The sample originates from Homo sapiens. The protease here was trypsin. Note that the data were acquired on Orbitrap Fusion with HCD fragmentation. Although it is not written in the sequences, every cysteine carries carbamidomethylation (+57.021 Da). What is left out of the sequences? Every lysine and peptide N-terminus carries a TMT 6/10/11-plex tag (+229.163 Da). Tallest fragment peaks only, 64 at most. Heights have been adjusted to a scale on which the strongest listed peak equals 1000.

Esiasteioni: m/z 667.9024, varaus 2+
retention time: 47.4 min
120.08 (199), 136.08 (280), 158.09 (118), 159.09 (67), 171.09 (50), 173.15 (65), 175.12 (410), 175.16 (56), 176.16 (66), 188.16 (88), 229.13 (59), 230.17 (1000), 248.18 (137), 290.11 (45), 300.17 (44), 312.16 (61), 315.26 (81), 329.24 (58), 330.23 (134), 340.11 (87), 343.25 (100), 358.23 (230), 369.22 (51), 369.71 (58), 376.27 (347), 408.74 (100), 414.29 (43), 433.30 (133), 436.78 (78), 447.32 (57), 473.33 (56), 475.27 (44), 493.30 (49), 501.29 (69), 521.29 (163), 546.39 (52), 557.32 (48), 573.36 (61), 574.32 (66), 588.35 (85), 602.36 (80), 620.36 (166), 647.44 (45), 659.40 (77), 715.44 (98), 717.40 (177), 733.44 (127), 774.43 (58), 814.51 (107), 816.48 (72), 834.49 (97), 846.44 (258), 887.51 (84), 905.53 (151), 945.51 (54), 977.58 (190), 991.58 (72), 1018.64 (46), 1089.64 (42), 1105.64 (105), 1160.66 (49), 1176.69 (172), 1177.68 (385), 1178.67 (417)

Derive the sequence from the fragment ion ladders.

The precursor m/z of 667.9024 at charge 2+ translates to a neutral mass of 1333.790 Da.

We read the y series from the C-terminus, starting from water plus a proton (19.018):
y1 175.12: +156.10 = R
y? 602.36: +427.24 = a gap that this step does not resolve
y? 715.44: +113.08 = L/I
y? 814.51: +99.07 = V
y? 977.58: +163.07 = Y
Between the last y ion and the whole peptide (MH+): 357.22 = Q with the terminal +229.16

The b series goes from the N-terminus, and its starting value is a proton (1.007):
b1 358.23: +357.22 = Q with the terminal +229.16
b2 521.29: +163.06 = Y
b3 620.36: +99.07 = V
b4 733.44: +113.08 = L/I
b5 834.49: +101.05 = T
b6 905.53: +71.04 = A
b8 1089.64: +184.11 = a mass that would fit A + L/I
Whole peptide (MH+, less water) minus the last b ion: 227.15 = a mass that would fit A + R, or L/I + N, or Q + V

The complement of y 175.12 lies 71.04 from b 1089.64: A

So far the sequence reads QYVLTA[184.11 Da]AR, with masses in place of the unread parts. Each L may be isoleucine.

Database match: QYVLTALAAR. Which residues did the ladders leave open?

Gap 184.11 -> LA (184.121)
Whole peptide: calculated 1333.792 Da, measured 1333.790.

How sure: 0.99
Marked peaks:
ion	m/z
immonium Y	136.08
y1-NH3	158.09
y1	175.12
y2-NH3	229.13
whole tag	230.17
y3-NH3	300.17
a1	330.23
b1	358.23
b2	521.29
y6	602.36
b3	620.36
y7	715.44
b4	733.44
y8	814.51
b5-H2O	816.48
b5	834.49
b6-H2O	887.51
b6	905.53
y9	977.58
b8	1089.64